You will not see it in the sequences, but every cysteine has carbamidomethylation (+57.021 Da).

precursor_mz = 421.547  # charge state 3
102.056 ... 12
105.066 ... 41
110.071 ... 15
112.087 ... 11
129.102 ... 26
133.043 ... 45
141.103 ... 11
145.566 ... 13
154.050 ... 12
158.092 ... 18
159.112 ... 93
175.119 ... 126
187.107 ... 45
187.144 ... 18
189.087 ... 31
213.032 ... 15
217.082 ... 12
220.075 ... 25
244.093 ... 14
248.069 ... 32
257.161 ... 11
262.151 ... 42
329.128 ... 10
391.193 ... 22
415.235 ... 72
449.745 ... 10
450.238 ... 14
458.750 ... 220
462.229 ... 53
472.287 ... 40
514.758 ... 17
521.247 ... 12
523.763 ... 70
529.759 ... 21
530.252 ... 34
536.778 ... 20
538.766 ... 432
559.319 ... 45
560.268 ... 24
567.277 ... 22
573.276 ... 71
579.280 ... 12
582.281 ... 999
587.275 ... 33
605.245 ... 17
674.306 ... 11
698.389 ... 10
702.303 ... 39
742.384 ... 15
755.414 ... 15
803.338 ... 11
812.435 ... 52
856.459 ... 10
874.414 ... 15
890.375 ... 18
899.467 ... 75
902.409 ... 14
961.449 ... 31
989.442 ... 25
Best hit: VSCSGGRSPTVR
Reliability: 0.99
Modified residues: only the fixed ones | Bonds covered: 8 of 11 | Organism: Homo sapiens | Order taken from the database: G5-R7, P9-T10
Fragment matches: {"immonium R-NH3": 112.087, "immonium C(cam)": 133.043, "y1-NH3": 158.092, "a2": 159.112, "y1": 175.119, "b2": 187.107, "SC-CO internal": 220.075, "SC internal": 248.069, "y2-NH3": 257.161, "b3-H2O": 329.128, "y8^2": 415.235, "y9-H2O^2": 449.745, "y9-NH3^2": 450.238, "y9^2": 458.750, "y4": 472.287, "y10-H2O^2": 529.759, "y10-NH3^2": 530.252, "y10^2": 538.766, "y5": 559.319, "y11-H2O^2": 573.276, "y11^2": 582.281, "y6-NH3": 698.389, "y7-NH3": 755.414, "y8-NH3": 812.435, "y9-NH3": 899.467, "a10": 961.449, "b10": 989.442}

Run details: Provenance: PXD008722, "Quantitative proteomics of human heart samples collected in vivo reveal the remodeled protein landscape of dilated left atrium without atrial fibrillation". The sample analysed here came from Homo sapiens. Conditions of this sample: material: right atrium biopsy; clinical group: mitral valve regurgitation; fraction: 4. The protease here was trypsin. Precursors were fragmented using HCD; instrument: Q Exactive.